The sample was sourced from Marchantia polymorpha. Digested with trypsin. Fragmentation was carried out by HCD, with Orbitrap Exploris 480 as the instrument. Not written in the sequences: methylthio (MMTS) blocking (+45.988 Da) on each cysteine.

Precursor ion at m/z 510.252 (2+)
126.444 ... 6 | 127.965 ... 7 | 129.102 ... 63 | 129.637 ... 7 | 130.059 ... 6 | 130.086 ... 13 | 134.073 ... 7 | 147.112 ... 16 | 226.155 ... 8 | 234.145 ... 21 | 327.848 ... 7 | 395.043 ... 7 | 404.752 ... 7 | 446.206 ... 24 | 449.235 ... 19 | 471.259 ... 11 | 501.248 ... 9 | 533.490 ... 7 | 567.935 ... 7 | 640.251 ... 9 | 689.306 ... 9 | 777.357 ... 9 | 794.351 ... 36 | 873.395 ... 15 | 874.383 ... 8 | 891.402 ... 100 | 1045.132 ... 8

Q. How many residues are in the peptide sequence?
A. Number of residues: 9.

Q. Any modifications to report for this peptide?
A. Nope.

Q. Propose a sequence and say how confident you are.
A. KPSEESQSK
Assignment confidence: 99%

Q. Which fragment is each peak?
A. y1-H2O = 129.10, y1-NH3 = 130.09, y1 = 147.11, b2 = 226.16, y2 = 234.15, y8(2+) = 446.21, y4 = 449.24, parent-H2O(2+) = 501.25, y6-H2O = 689.31, y7 = 794.35, b8 = 873.40, y8-NH3 = 874.38, y8 = 891.40

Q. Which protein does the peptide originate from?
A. LysM domain-containing protein (AXG93_4448s1050, A0A176VD03), residues 1656 to 1664.

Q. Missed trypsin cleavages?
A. No missed sites.